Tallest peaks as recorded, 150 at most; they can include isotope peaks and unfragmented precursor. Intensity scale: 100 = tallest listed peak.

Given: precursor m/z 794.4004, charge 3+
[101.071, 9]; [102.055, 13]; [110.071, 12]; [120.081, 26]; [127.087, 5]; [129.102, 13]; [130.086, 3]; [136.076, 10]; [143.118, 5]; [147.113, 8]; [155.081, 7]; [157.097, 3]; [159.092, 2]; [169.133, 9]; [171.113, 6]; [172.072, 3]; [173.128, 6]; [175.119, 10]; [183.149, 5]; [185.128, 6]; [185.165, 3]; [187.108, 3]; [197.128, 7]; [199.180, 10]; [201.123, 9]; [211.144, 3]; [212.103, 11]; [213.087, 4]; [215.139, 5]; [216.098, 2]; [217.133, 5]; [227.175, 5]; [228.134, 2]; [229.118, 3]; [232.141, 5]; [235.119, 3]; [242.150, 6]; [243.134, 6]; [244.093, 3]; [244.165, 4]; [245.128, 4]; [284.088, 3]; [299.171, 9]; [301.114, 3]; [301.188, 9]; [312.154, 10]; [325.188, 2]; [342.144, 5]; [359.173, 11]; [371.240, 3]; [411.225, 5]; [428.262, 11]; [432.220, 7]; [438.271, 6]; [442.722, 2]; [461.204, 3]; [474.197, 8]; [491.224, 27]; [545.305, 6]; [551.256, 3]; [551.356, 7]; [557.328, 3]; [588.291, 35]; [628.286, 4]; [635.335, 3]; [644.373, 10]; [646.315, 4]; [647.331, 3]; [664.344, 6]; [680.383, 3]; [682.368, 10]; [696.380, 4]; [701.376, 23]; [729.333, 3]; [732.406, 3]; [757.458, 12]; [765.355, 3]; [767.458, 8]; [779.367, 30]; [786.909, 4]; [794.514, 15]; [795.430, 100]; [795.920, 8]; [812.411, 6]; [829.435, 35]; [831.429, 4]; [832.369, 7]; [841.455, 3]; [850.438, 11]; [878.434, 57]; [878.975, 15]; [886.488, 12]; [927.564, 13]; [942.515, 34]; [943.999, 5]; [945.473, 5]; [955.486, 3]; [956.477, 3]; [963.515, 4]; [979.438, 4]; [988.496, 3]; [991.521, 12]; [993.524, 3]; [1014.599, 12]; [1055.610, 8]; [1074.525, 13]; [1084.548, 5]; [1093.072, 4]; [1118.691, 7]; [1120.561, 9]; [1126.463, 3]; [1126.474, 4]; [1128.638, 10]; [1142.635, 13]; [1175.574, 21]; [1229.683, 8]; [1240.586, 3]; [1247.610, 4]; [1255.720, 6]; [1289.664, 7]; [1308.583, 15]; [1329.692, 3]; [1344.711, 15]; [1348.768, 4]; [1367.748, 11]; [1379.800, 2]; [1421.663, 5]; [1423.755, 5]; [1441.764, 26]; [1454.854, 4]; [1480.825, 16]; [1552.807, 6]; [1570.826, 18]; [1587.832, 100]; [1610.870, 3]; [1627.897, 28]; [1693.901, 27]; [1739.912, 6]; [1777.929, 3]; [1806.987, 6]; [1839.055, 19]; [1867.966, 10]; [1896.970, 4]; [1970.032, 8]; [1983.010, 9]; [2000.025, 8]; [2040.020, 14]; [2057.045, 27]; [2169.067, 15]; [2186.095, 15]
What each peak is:
y1 175.119
y3 371.240
y4 428.262
y5 588.291
y6 701.376
y7 829.435
y8 942.515
y9 1055.610
y10 1142.635
y11 1255.720
b2 201.123
b8 832.369
b9 979.438
b10 1126.474
y7-NH3 812.411
y14-NH3++ 831.429
b12-H2O 1308.583
b13-H2O 1421.663
a2 173.128
imm(Q) 101.071
imm(E) 102.055
imm(F) 120.081
Match: ISSTAENEFM(ox)LSLLQLC(cam)GPVR [high]
Mods: oxidation on M10 and carbamidomethylation on C17
Theoretical neutral mass: 2380.1767 Da
Mass error: +1.1 ppm
Matched intensity: 19%
Bonds covered: 13 of 20

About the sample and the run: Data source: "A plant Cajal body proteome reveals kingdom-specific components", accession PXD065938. Species sampled: Nicotiana benthamiana. Conditions of this sample: material: leaf nuclear fractions and isolated Cajal bodies; extract: fluorescence-activated sorted nuclei and particles, crosslink reversed; method: label-free, Orbitrap Exploris 480, top20 HCD; pooled peak list. The digestion used trypsin. The peak lists were processed by MaxQuant, which moves fragments of known charge to their 1+ m/z.